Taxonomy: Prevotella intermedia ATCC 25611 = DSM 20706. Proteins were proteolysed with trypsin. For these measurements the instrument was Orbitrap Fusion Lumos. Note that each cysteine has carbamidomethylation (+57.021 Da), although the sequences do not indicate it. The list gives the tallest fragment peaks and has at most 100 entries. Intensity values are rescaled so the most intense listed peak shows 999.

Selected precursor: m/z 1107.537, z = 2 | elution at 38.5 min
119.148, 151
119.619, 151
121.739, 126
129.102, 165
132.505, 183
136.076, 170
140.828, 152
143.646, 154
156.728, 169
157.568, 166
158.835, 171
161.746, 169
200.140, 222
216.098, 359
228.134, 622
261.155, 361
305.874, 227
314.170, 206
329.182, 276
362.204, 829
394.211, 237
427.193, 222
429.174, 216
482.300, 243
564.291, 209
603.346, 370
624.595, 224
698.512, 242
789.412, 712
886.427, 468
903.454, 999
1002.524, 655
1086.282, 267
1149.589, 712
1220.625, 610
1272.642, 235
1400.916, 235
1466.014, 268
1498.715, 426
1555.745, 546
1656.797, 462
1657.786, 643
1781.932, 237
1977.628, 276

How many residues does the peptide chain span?
The peptide has 20 residues.

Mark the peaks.
261.155 → y2 +NK
362.204 → y3 +T
603.346 → y5 +QI
789.412 → y7 +GE
903.454 → y8 +N
1002.524 → y9 +V
1149.589 → y10 +F
1220.625 → y11 +A
1498.715 → y13 +DY
1555.745 → y14 +G
1656.797 → y15 +T
228.134 → b2 +LN
329.182 → b3 +T
129.102 → y1-H2O
886.427 → y8-NH3
200.140 → a2
216.098 → internal NT
429.174 → internal NGEQ
136.076 → imm. Y
1657.786 → y15 M+1

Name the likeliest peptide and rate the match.
1. LNTTQTGDYAFVNGEQITNK: very high

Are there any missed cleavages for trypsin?
Count: 0.